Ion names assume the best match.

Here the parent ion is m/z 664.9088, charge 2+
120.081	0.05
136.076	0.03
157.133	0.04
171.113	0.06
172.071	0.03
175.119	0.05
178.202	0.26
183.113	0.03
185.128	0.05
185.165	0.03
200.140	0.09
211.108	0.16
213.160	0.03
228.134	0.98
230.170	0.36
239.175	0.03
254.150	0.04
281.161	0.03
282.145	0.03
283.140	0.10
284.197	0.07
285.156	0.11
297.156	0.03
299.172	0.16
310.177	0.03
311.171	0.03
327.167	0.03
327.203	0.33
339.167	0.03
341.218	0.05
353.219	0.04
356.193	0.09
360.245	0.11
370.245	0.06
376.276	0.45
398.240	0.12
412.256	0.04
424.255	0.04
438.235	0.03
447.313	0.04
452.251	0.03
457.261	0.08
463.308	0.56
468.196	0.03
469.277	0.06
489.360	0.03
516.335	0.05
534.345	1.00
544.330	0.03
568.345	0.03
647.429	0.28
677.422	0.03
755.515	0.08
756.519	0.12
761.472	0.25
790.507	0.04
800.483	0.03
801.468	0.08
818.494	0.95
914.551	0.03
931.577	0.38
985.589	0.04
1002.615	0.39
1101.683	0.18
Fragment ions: 376.276 (y1 +K[TMT6plex]); 463.308 (y2 +S); 534.345 (y3 +A); 647.429 (y4 +I); 761.472 (y5 +N); 818.494 (y6 +G); 931.577 (y7 +L); 1002.615 (y8 +A); 1101.683 (y9 +V); 228.134 (b2 +VQ); 327.203 (b3 +V); 398.240 (b4 +A); 568.345 (b6 +LG); 516.335 (y3-18); 800.483 (y6-18); 801.468 (y6-17); 914.551 (y7-17); 985.589 (y8-17); 211.108 (b2-17); 310.177 (b3-17); 200.140 (a2); 370.245 (a4); 157.133 (internal-AL-28); 171.113 (internal-VA); 172.071 (internal-GN); 185.128 (internal-AL); 284.197 (internal-VAL); 285.156 (internal-LGN); 299.172 (internal-QVA); 341.218 (internal-VALG); 356.193 (internal-ALGN); 412.256 (internal-QVAL); 230.170 (cleaved tag)
Peptide candidates:
1. VQVALGNIASK[TMT6plex] (0.99)
Chemical formula: C56[13C]4H106N15[15N]O17
Share of listed intensity explained: 82%
Cleavages seen: 9 of 10
Protein match: Dynactin subunit 3 (Dctn3, Q9Z0Y1)
Protein positions: 40-50
Measured neutral mass: 1327.803 Da

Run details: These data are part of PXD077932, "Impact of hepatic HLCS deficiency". Species sampled: Mus musculus. Recorded for this sample: run type: fraction series; material: liver; genotype: Hlcs floxed; time: 24 h fasted; tmt mix: eGFP-injected control and iCre-injected Hlcs liver knockout; fraction: 3. Proteolysis: trypsin. How were the spectra acquired? On Orbitrap Fusion Lumos, using HCD.